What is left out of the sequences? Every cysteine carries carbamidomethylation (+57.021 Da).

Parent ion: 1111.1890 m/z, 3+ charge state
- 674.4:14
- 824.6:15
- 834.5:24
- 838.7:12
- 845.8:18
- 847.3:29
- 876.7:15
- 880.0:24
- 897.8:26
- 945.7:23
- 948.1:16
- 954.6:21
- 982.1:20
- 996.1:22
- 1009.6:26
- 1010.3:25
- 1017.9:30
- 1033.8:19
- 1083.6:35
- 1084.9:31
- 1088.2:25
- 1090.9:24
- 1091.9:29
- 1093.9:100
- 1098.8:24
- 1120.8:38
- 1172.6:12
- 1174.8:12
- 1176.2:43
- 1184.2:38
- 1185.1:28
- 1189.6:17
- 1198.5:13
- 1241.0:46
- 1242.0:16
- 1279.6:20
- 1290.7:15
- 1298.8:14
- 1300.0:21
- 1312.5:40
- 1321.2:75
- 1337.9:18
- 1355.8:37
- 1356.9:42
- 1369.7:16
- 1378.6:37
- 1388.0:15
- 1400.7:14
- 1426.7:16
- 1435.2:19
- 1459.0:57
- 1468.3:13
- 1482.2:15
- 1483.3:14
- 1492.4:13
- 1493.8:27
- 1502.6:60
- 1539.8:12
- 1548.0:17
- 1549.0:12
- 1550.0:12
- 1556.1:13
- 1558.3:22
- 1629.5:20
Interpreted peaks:
674.4: b_6-18
847.3: y_18^2+
897.8: y_19^2+
1017.9: b_18^2+ or y_21^2+
1083.6: y_11
1091.9: y_22^2+
1184.2: y_24^2+
1241.0: y_25^2+
1279.6: b_11-18
1298.8: y_14
1355.8: y_15
1548.0: b_30^2+
1556.1: y_17
Leading candidate: EAESCDCLQGFQLTHSLGGGTGSGM[+15.9949]GTLLISK[+4.0251]
Confidence in the match: 60%
Next best: EAESCDCLQGFQLTHSLGGGTGSGM[+15.9949]GTLLLSK[+4.0251] (confidence 30%)
Leucine and isoleucine cannot be told apart here.
Neutral mass: 3330.545 Da

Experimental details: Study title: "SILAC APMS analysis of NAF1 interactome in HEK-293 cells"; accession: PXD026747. Sample organism: Homo sapiens. Proteolytic enzyme: trypsin. Source instrument: LTQ Orbitrap Elite. Fragment tolerance: 0.5 m/z.